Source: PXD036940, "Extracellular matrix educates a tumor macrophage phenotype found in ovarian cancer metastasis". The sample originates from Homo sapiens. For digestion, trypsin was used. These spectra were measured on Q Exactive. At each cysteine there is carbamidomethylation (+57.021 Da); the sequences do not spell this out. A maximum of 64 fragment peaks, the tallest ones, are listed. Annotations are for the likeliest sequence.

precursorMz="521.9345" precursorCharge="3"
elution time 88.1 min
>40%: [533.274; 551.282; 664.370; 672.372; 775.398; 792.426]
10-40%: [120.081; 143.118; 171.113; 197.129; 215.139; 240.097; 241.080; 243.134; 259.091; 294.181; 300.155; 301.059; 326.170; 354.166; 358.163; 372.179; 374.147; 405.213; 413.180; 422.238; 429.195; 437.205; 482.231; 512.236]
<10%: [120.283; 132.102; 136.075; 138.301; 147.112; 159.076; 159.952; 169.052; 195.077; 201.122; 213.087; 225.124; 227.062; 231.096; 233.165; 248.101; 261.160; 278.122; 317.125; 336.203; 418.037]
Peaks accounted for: y1 (147.112) | y2 (294.181) | y3 (422.238) | y4 (551.282) | y5 (664.370) | y6 (792.426) | b2 (171.113) | b3 (300.155) | b4 (429.195) | y3-NH3 (405.213) | y4-H2O (533.274) | y6-NH3 (775.398) | a2 (143.118) | internal LT-H2O (197.129) | internal TE-H2O (213.087) | internal LT (215.139) | internal EL-H2O (225.124) | internal TE (231.096) | internal EE-H2O (241.080) | internal EL (243.134) | internal EE (259.091) | internal EEL-H2O (354.166) | internal VEE (358.163) | internal EEL (372.179) | immonium F (120.081)
Match: AVEELTEQLEQFK
ID confidence: 99%
Could also be: none
PTMs: none; Molecular formula: C69H110N16O25; Mass error: -0.7 ppm; Bond coverage: 9 of 12; Protein: Myosin-11 (MYH11, P35749); Organism: Homo sapiens; Measured neutral mass: 1562.782 Da; Peptide ends: one end was not made by the enzyme; Order not shown by the fragments: A1-V2, L5-E7